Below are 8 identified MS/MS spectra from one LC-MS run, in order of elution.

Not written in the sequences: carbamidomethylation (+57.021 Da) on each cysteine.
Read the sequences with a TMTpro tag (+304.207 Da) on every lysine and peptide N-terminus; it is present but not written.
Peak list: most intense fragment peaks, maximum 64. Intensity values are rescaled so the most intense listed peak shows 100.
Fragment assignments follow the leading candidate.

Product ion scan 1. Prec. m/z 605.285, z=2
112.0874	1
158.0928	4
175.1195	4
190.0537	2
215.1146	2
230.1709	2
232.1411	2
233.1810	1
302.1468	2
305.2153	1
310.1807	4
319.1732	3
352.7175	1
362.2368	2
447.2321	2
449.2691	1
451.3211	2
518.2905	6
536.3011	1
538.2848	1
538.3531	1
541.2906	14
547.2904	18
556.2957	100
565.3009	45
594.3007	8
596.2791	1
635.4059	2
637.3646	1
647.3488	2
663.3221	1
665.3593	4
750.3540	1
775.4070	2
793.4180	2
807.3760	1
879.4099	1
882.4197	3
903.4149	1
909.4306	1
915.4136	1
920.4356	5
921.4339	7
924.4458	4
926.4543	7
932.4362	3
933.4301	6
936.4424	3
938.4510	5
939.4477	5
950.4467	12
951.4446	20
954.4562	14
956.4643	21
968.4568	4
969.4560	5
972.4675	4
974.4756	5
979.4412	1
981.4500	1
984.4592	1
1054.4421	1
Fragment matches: 175.1195 is y(1)+ +R | 232.1411 is y(2)+ +G | 319.1732 is y(3)+ +S | 447.2321 is y(4)+ +Q | 594.3007 is y(5)+ +F | 362.2368 is b(1)+ +G | 449.2691 is b(2)+ +S | 158.0928 is y(1)-NH3+ | 215.1146 is y(2)-NH3+ | 302.1468 is y(3)-NH3+ | 663.3221 is y(6)-H3PO4+ | 750.3540 is y(7)-H3PO4+ | 518.2905 is b(3)-H3PO4+ | 665.3593 is b(4)-H3PO4+ | 793.4180 is b(5)-H3PO4+ | 556.2957 is precursor-H3PO4++ | 596.2791 is precursor-H2O++ | 112.0874 is imm. R-NH3 | 305.2153 is tag ion
Ranking:
1) GSS[Phospho]FQSGR - very strong
Explained intensity: 38% | Neutral mass: 1208.555 Da

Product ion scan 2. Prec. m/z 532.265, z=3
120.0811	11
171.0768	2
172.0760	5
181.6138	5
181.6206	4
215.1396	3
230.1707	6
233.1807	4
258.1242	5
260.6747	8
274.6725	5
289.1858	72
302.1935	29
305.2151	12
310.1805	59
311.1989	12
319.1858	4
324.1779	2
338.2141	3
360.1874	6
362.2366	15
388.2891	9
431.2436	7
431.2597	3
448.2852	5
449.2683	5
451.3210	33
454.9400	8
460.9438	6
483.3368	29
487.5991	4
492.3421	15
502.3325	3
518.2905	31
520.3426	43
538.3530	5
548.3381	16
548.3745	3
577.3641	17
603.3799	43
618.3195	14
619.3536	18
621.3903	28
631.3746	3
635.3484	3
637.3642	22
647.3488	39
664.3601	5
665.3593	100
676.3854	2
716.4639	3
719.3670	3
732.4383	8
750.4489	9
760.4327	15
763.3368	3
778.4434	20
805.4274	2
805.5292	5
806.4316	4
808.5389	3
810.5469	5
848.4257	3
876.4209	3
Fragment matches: 451.3210 is y(1)+ +K | 618.3195 is y(2)+ +S[Phospho] | 719.3670 is y(3)+ +T | 360.1874 is y(3)++ | 362.2366 is b(1)+ +G | 449.2683 is b(2)+ +S | 763.3368 is b(4)+ +S[Phospho]F | 876.4209 is b(5)+ +L | 520.3426 is y(2)-H3PO4+ | 260.6747 is y(2)-H3PO4++ | 621.3903 is y(3)-H3PO4+ | 311.1989 is y(3)-H3PO4++ | 431.2597 is b(2)-H2O+ | 518.2905 is b(3)-H3PO4+ | 665.3593 is b(4)-H3PO4+ | 778.4434 is b(5)-H3PO4+ | 848.4257 is a(5)+ | 120.0811 is imm. F | 305.2151 is tag ion
Ranking:
1) GSS[Phospho]FLTS[Phospho]K - very strong
Explained intensity: 40% | Neutral mass: 1593.773 Da

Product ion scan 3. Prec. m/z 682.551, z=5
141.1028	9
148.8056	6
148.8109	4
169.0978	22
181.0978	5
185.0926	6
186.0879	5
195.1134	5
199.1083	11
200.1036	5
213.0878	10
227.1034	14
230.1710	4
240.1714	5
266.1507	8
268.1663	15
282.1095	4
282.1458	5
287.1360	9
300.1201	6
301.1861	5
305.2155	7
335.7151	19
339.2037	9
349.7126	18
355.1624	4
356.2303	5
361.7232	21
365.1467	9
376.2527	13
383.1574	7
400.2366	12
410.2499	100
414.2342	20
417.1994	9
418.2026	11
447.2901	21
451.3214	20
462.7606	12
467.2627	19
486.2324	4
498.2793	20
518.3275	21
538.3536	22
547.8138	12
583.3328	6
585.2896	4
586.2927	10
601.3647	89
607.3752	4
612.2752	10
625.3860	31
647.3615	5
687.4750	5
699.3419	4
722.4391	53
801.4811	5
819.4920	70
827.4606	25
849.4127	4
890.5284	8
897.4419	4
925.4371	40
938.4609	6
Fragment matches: 451.3214 is y(1)+ +K | 538.3536 is y(2)+ +S | 625.3860 is y(3)+ +S | 722.4391 is y(4)+ +P | 361.7232 is y(4)++ | 819.4920 is y(5)+ +P | 410.2499 is y(5)++ | 890.5284 is y(6)+ +A | 376.2527 is b(1)+ +A | 447.2901 is b(2)+ +A | 518.3275 is b(3)+ +A | 699.3419 is b(4)+ +T[Phospho] | 925.4371 is b(6)+ +PE | 607.3752 is y(3)-H2O+ | 801.4811 is y(5)-H2O+ | 601.3647 is b(4)-H3PO4+ | 827.4606 is b(6)-H3PO4+ | 897.4419 is a(6)+ | 141.1028 is int PA-CO | 169.0978 is int PA | 185.0926 is int PS | 186.0879 is int GQ | 195.1134 is int PP | 199.1083 is int PE-CO | 200.1036 is int AQ | 213.0878 is int PD | 227.1034 is int PE | 266.1507 is int APP | 268.1663 is int PAV | 282.1095 is int PDS-H2O | 282.1458 is int PPS | 287.1360 is int TGQ | 300.1201 is int PDS | 339.2037 is int PAVA | 467.2627 is int PAVAQ | 585.2896 is int PDSTAL | 305.2155 is tag ion
Ranking:
1) AAAT[Phospho]PEPAVAQPDSTALEGATGQAPPSSK - strong
Explained intensity: 75% | Neutral mass: 3407.719 Da

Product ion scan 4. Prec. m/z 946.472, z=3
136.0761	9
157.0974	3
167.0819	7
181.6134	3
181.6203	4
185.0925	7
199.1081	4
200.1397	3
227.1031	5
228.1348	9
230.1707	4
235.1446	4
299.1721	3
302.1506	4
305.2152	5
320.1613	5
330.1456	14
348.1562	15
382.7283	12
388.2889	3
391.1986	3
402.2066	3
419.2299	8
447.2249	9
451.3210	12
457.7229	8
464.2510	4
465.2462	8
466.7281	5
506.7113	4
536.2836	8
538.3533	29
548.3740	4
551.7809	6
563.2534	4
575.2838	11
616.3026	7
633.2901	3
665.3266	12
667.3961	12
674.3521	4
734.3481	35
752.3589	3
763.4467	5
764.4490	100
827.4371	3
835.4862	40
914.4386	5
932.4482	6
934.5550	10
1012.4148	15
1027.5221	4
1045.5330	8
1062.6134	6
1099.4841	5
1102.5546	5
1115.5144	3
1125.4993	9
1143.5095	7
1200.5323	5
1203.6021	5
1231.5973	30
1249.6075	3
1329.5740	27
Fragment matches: 451.3210 is y(1)+ +K | 538.3533 is y(2)+ +S | 667.3961 is y(3)+ +E | 764.4490 is y(4)+ +P | 382.7283 is y(4)++ | 835.4862 is y(5)+ +A | 934.5550 is y(6)+ +V | 1062.6134 is y(7)+ +Q | 465.2462 is b(1)+ +C | 536.2836 is b(2)+ +A | 665.3266 is b(3)+ +E | 1143.5095 is b(7)+ | 1200.5323 is b(8)+ +G | 1329.5740 is b(9)+ +E | 734.3481 is b(4)-H3PO4+ | 932.4482 is b(6)-H3PO4+ | 1012.4148 is b(6)-H2O+ | 1045.5330 is b(7)-H3PO4+ | 1125.4993 is b(7)-H2O+ | 1102.5546 is b(8)-H3PO4+ | 1231.5973 is b(9)-H3PO4+ | 1115.5144 is a(7)+ | 157.0974 is int PS-CO | 167.0819 is int PS-H2O | 185.0925 is int PS | 199.1081 is int PT | 200.1397 is int VQ-CO | 227.1031 is int EP | 228.1348 is int VQ | 299.1721 is int QVA | 330.1456 is int PSY-H2O | 348.1562 is int PSY | 391.1986 is int YVQ | 447.2249 is int PSYV | 575.2838 is int PSYVQ | 674.3521 is int PSYVQV | 136.0761 is imm. Y | 305.2152 is tag ion
Ranking:
1) CAES[Phospho]PTLGEPSYVQVAPESK - very strong
Explained intensity: 82% | Neutral mass: 2836.394 Da

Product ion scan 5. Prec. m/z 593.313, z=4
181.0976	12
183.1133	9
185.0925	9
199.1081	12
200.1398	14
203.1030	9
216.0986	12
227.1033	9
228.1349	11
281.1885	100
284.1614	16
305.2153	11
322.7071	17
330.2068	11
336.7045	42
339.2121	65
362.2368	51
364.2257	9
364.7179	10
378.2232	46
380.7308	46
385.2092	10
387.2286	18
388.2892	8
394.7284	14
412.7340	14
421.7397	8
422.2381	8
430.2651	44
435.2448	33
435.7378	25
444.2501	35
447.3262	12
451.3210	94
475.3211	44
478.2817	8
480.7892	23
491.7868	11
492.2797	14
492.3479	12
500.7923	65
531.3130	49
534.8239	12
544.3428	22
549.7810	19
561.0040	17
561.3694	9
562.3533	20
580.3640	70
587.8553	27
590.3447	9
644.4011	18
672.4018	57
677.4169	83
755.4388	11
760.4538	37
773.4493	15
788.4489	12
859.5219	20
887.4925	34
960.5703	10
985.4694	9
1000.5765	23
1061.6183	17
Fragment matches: 451.3210 is y(1)+ +K | 580.3640 is y(2)+ +E | 677.4169 is y(3)+ +P | 339.2121 is y(3)++ | 362.2368 is b(1)+ +G | 475.3211 is b(2)+ +I | 985.4694 is b(6)+ | 562.3533 is y(2)-H2O+ | 330.2068 is y(3)-H2O++ | 760.4538 is y(4)-H3PO4+ | 380.7308 is y(4)-H3PO4++ | 859.5219 is y(5)-H3PO4+ | 430.2651 is y(5)-H3PO4++ | 960.5703 is y(6)-H3PO4+ | 480.7892 is y(6)-H3PO4++ | 1061.6183 is y(7)-H3PO4+ | 531.3130 is y(7)-H3PO4++ | 587.8553 is y(8)-H3PO4++ | 644.4011 is y(9)-H3PO4++ | 544.3428 is b(3)-H3PO4+ | 672.4018 is b(4)-H3PO4+ | 773.4493 is b(5)-H3PO4+ | 887.4925 is b(6)-H3PO4+ | 1000.5765 is b(7)-H3PO4+ | 447.3262 is a(2)+ | 185.0925 is int TT-H2O | 199.1081 is int PE-CO | 200.1398 is int NL-CO | 203.1030 is int TT | 216.0986 is int TN | 227.1033 is int PE | 228.1349 is int NL | 305.2153 is tag ion
Ranking:
1) GIS[Phospho]QTNLITTVT[Phospho]PEK - very strong
Explained intensity: 61% | Neutral mass: 2369.223 Da

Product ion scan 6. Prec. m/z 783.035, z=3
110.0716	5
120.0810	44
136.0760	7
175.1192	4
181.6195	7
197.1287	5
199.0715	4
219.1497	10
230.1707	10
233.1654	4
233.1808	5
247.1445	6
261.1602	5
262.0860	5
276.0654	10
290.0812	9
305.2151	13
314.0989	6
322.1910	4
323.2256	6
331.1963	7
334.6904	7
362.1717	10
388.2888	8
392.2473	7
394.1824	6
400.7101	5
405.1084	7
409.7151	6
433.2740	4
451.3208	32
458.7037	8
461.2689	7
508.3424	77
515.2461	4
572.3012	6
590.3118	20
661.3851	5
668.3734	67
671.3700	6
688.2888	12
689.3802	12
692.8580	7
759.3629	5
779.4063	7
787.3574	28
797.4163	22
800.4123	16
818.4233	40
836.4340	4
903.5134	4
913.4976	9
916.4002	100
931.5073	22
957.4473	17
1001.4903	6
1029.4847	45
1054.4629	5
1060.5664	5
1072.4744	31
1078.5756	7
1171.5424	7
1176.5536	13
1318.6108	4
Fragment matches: 451.3208 is y(1)+ +K | 508.3424 is y(2)+ +G | 668.3734 is y(3)+ +C | 334.6904 is y(3)++ | 797.4163 is y(4)+ +E | 957.4473 is y(5)+ +C | 1072.4744 is y(6)+ +D | 1171.5424 is y(7)+ +V | 1318.6108 is y(8)+ +F | 392.2473 is b(1)+ +S | 688.2888 is b(3)+ +S[Phospho]E | 787.3574 is b(4)+ +V | 916.4002 is b(5)+ +E | 1029.4847 is b(6)+ +I | 1176.5536 is b(7)+ +F | 779.4063 is y(4)-H2O+ | 1054.4629 is y(6)-H2O+ | 461.2689 is b(2)-H3PO4+ | 590.3118 is b(3)-H3PO4+ | 689.3802 is b(4)-H3PO4+ | 818.4233 is b(5)-H3PO4+ | 931.5073 is b(6)-H3PO4+ | 1078.5756 is b(7)-H3PO4+ | 759.3629 is a(4)+ | 1001.4903 is a(6)+ | 219.1497 is int FV-CO | 233.1654 is int IF-CO | 247.1445 is int FV | 261.1602 is int IF | 262.0860 is int CE-CO | 276.0654 is int DC | 290.0812 is int CE | 362.1717 is int FVD | 405.1084 is int DCE | 120.0810 is imm. F | 305.2151 is tag ion
Ranking:
1) SS[Phospho]EVEIFVDCECGK - strong
Explained intensity: 80% | Neutral mass: 2346.083 Da

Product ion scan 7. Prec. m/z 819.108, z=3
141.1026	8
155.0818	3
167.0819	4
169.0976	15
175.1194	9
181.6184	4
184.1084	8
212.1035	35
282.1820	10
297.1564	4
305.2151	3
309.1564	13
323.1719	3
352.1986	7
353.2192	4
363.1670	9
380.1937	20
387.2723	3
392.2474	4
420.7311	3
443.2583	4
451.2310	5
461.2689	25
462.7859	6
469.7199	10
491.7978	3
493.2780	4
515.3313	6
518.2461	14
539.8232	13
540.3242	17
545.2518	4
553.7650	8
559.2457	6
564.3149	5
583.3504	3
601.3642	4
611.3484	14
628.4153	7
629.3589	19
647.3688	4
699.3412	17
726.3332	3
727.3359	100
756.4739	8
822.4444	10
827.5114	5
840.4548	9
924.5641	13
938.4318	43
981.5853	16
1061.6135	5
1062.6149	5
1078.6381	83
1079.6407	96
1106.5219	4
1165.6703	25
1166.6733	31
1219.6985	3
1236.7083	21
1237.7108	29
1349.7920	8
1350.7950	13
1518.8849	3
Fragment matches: 175.1194 is y(1)+ +R | 387.2723 is y(3)+ +LV | 515.3313 is y(4)+ +Q | 628.4153 is y(5)+ +L | 756.4739 is y(6)+ +Q | 827.5114 is y(7)+ +A | 924.5641 is y(8)+ +P | 462.7859 is y(8)++ | 981.5853 is y(9)+ +G | 1078.6381 is y(10)+ +P | 539.8232 is y(10)++ | 1165.6703 is y(11)+ +S | 1236.7083 is y(12)+ +A | 1349.7920 is y(13)+ +L | 392.2474 is b(1)+ +S | 559.2457 is b(2)+ +S[Phospho] | 727.3359 is b(4)+ +PA | 938.4318 is b(6)+ +PN | 1106.5219 is b(8)+ +PA | 1061.6135 is y(10)-NH3+ | 461.2689 is b(2)-H3PO4+ | 629.3589 is b(4)-H3PO4+ | 840.4548 is b(6)-H3PO4+ | 699.3412 is a(4)+ | 141.1026 is int PA-CO | 155.0818 is int PG | 169.0976 is int PA | 184.1084 is int PN-CO | 212.1035 is int PN | 282.1820 is int PAL | 297.1564 is int PAQ | 309.1564 is int PNP | 323.1719 is int PGPA | 353.2192 is int PALA | 380.1937 is int PAPN | 451.2310 is int PGPAQ | 493.2780 is int PNPAL | 564.3149 is int PNPALA | 305.2151 is tag ion | 1062.6149 is y(10)-NH3+ 13C | 1079.6407 is y(10)+ 13C | 1166.6733 is y(11)+ 13C | 1237.7108 is y(12)+ 13C | 1350.7950 is y(13)+ 13C
Ranking:
1) SS[Phospho]PAPNPALASPGPAQLQLVR - very strong
Explained intensity: 85% | Neutral mass: 2454.302 Da

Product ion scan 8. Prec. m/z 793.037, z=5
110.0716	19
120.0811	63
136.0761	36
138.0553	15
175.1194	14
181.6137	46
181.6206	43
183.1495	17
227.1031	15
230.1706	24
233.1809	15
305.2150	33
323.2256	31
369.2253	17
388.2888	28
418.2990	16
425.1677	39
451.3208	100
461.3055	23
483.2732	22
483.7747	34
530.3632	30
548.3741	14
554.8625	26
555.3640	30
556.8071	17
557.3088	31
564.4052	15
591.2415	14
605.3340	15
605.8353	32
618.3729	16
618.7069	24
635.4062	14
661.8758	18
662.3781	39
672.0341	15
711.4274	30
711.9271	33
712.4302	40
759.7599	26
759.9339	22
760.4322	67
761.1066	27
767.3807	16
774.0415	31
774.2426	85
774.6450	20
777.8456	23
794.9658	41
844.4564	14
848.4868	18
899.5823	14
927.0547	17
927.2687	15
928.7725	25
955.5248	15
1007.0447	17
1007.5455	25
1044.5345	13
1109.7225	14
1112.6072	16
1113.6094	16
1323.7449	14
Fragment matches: 175.1194 is y(1)+ +R | 369.2253 is y(3)+ +PP | 554.8625 is y(7)++ | 711.4274 is y(10)++ +PSE | 483.2732 is b(5)++ | 1112.6072 is b(6)+ +F | 556.8071 is b(6)++ | 605.3340 is b(7)++ +P | 661.8758 is b(8)++ +L | 120.0811 is imm. F | 305.2150 is tag ion | 555.3640 is y(7)++ 13C | 711.9271 is y(10)++ 13C | 712.4302 is y(10)++ 13C2 | 1113.6094 is b(6)+ 13C
Ranking:
1) RDIFEFPLPKPPDDPS[Phospho]PSEPLPKPPR - strong
Explained intensity: 23% | Neutral mass: 3960.149 Da

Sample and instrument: The sample comes from Mus musculus. Recorded for this sample: strain: C57BL/6J; material: substantia nigra; extract: phosphopeptide enrichment (Fe-NTA); method: TMTpro multiplex, Orbitrap LC-MS/MS; mixed conditions: alpha-synuclein monomer or preformed fibril injection, normoxia (21% oxygen) or hypoxia (11% oxygen). Digest: trypsin. The fragments were produced by HCD.